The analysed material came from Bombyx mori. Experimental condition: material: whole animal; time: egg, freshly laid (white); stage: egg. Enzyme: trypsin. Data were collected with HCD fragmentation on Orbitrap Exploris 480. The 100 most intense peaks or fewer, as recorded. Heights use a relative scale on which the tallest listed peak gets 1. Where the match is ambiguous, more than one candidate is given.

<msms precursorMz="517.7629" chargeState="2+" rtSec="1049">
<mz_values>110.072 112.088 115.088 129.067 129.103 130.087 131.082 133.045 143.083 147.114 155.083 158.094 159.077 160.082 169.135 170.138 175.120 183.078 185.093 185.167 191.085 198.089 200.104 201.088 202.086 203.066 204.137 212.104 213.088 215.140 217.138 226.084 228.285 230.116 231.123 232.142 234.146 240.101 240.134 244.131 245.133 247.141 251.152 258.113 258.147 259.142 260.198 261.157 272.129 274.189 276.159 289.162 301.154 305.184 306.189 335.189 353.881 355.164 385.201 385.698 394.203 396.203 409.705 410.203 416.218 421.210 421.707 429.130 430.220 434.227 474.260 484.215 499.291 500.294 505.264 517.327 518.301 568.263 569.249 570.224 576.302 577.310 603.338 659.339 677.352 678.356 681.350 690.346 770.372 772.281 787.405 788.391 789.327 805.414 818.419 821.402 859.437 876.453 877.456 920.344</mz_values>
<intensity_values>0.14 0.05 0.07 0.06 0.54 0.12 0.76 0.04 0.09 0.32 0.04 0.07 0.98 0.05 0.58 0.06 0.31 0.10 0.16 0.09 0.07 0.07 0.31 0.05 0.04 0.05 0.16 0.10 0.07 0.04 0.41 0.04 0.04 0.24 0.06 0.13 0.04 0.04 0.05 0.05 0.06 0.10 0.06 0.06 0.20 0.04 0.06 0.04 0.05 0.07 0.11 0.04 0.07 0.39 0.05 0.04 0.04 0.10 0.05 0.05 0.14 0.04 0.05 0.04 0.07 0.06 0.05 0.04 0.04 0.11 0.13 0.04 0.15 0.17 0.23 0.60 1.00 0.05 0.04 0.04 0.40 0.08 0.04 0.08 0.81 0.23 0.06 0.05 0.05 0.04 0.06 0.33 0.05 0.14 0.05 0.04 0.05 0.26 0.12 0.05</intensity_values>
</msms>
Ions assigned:
y_1 147.11
y_2 204.14
y_3 305.18
y_4 434.23
y_5 505.26
y_6 576.30
y_7 677.35
y_8 805.41
y_9 876.45
b_2 159.08
b_3 230.12
y_1-H2O 129.10
y_1-NH3 130.09
y_4-H2O 416.22
y_5-H2O²⁺ 244.13
y_7-H2O 659.34
y_8-H2O 787.41
y_8-NH3 788.39
y_8-H2O²⁺ 394.20
y_9-NH3²⁺ 430.22
b_3-H2O 212.10
a_2 131.08
internal AA-CO 115.09
internal AA 143.08
internal AE-H2O 183.08
internal AQ 200.10
internal AE 201.09
internal AAE 272.13
internal AQT 301.15
b_2 isotope 160.08
y_3 isotope 306.19
y_6 isotope 577.31
y_7 isotope 678.36
y_9 isotope 877.46
Putative IDs:
#1 SAAQTAAETGK 99%
PTMs: none
Calculated mass: 1033.5040 Da
Explained intensity: 53%
Residues whose order the peaks leave open: S1-A2